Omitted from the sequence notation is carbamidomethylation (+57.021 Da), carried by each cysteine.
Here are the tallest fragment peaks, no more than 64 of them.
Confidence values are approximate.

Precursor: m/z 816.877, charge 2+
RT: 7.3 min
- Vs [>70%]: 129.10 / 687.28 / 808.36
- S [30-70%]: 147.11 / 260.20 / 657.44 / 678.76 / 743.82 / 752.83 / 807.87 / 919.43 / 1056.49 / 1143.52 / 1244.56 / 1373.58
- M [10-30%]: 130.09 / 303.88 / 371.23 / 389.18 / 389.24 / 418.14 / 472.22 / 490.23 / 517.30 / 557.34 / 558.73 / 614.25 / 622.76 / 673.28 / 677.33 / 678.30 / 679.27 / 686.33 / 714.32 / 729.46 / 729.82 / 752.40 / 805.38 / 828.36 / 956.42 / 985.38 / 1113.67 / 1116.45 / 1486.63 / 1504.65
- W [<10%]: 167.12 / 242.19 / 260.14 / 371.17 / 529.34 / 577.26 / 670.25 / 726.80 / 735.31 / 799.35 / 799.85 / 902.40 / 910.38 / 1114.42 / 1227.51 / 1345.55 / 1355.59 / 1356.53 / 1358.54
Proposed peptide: KMETSHNQCQELK - confident
Calculated monoisotopic mass: 1631.7396 Da
Explained intensity: 80%
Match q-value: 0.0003
Source protein: CAP-Gly domain-containing linker protein 1 (CLIP1, P30622)
Position in protein: 1014-1026
Order not shown by the fragments: none
Assignments: y1 = 147.11, y2 = 260.20, y3 = 389.24, y4 = 517.30, y5 = 677.33, y6 = 805.38, y7 = 919.43, y8 = 1056.49, y9 = 1143.52, y10 = 1244.56, y12 = 1504.65, y12 2+ = 752.83, b2 = 260.14, b3 = 389.18, b4 = 490.23, b5 = 577.26, b6 = 714.32, b7 = 828.36, b8 = 956.42, b9 = 1116.45, b9 2+ = 558.73, b10 2+ = 622.76, b11 2+ = 687.28, b12 = 1486.63, b12 2+ = 743.82, y1-H2O = 129.10, y1-NH3 = 130.09, y2-H2O = 242.19, y3-H2O = 371.23, y7-NH3 = 902.40, y11-H2O = 1355.59, y11-H2O 2+ = 678.30, b3-H2O = 371.17, b4-H2O = 472.22, b10-NH3 2+ = 614.25, b11-NH3 = 1356.53, b11-NH3 2+ = 678.76, b12-NH3 2+ = 735.31, a6 = 686.33, parent-H2O 2+ = 807.87, parent-NH3 2+ = 808.36, internal-CQE = 418.14

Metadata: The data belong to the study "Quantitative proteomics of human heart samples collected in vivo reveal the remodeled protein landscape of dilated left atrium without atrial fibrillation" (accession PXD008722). Source organism: Homo sapiens. Sample conditions: material: right atrium biopsy; clinical group: mitral valve regurgitation; fraction: 10. Digestion enzyme: trypsin. Mass spectrometer: Q Exactive. Fragmentation method: HCD.